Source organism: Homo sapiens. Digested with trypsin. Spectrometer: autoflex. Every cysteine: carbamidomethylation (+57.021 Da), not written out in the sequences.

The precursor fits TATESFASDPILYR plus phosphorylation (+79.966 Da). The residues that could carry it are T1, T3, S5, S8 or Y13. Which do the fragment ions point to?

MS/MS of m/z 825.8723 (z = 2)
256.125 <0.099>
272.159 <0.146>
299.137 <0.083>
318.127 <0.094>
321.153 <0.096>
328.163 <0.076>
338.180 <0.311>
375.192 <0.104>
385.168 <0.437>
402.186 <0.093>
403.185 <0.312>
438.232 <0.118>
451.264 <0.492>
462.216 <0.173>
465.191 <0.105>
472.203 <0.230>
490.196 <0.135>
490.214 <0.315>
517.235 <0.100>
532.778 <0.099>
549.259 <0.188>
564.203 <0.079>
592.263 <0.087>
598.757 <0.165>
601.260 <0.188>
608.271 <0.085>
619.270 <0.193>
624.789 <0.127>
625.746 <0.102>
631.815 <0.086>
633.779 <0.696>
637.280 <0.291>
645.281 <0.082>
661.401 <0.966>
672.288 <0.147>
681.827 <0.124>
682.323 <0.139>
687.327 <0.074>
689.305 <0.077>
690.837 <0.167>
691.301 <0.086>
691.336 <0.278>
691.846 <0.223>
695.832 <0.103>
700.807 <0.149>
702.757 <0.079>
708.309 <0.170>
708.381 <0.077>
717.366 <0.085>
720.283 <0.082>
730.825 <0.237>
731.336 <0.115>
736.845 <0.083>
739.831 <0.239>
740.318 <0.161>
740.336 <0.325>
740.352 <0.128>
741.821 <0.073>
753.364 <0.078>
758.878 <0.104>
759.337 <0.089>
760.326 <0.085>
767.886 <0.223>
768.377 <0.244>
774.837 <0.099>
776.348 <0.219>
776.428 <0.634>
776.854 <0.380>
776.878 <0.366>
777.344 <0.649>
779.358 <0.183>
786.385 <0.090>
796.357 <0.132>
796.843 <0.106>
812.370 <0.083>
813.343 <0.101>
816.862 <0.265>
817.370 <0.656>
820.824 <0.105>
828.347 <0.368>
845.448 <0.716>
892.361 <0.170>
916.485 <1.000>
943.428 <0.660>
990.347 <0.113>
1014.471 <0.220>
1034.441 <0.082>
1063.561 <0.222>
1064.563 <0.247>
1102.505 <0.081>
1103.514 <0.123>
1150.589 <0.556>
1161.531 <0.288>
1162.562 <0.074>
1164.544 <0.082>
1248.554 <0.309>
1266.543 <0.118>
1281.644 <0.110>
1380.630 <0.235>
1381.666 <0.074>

b5 at 490.214, b6 at 637.280 and y7 at 943.428 can be matched with the modification on S8, but not with it on S5. b4 at 403.185, b5 at 490.214 and y7 at 943.428 will fit S8 but will not fit T3. Evidence: y3 at 451.264, y5 at 661.401 and y6 at 776.428. Fits S8. Does not fit Y13. site: S8 | peptide: TATESFAS(+79.97)DPILYR.

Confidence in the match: confident
Ions assigned:
b3-H2O 256.125
internal-TES 318.127
y2-NH3 321.153
y2 338.180
b4-H2O 385.168
b4 403.185
y3 451.264
a5 462.216
b5-H2O 472.203
b5 490.214
b6-H2O 619.270
y10 2+ 624.789
b6 637.280
y5 661.401
y11 2+ 689.305
y12-H3PO4 2+ 690.837
y12-H3PO4 2+ 13C 691.336
b7 708.309
y12-H2O 2+ 730.825
y12 2+ 739.831
y12 2+ 13C 740.336
y6 776.428
p-H3PO4 2+ 776.878
b8-H3PO4 777.344
p-H2O 2+ 816.862
p-NH3 2+ 817.370
y7-H3PO4 845.448
b9-H3PO4 892.361
y8-H3PO4 916.485
y7 943.428
b9 990.347
y8 1014.471
y9-H3PO4 1063.561
y9-H3PO4 13C 1064.563
b11-H3PO4 1102.505
y10-H3PO4 1150.589
y9 1161.531
y10 1248.554